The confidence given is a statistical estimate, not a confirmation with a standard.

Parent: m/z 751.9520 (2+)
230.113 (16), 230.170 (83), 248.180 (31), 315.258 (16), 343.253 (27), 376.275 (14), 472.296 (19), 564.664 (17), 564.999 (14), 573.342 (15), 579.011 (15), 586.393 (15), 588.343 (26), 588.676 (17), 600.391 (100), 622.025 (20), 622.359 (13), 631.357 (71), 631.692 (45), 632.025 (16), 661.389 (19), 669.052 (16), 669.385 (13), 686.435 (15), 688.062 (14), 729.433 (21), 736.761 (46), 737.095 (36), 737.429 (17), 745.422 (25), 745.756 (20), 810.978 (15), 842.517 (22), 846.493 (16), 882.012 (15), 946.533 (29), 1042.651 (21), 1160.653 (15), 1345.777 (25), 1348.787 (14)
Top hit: [+229.1629]-IETGVLK[+229.1629]PGM
Posterior probability: 99%
Runners-up: -
Molecular formula: C62[13C]8H121N13[15N]2O18S
Error: -3.3 ppm
Matched intensity: 34%
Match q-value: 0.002
Source protein: Elongation factor 1-alpha (CTHT_0012210, G0S136)
Protein's organism: Chaetomium thermophilum
Order not fixed by the main ion series: G4-V5, P8-M10
Ions assigned: 661.389 (y4), 1160.653 (y9), 343.253 (b1), 472.296 (b2), 573.342 (b3), 729.433 (b5), 842.517 (b6), 600.391 (b7++), 315.258 (a1), 230.170 (tag ion)

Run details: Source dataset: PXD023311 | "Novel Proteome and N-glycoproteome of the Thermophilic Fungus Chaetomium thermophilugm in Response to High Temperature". organism=Thermochaetoides thermophila. Conditions of this sample: strain: CGMCC 3.17990; material: mycelium; medium: CCM medium; time: 3 days growth; temperature: 30, 50 and 55 °C mixed in one TMT set; fraction: 12. Protease for the digest: trypsin. MS instrument: Q Exactive Plus | fragmentation: HCD.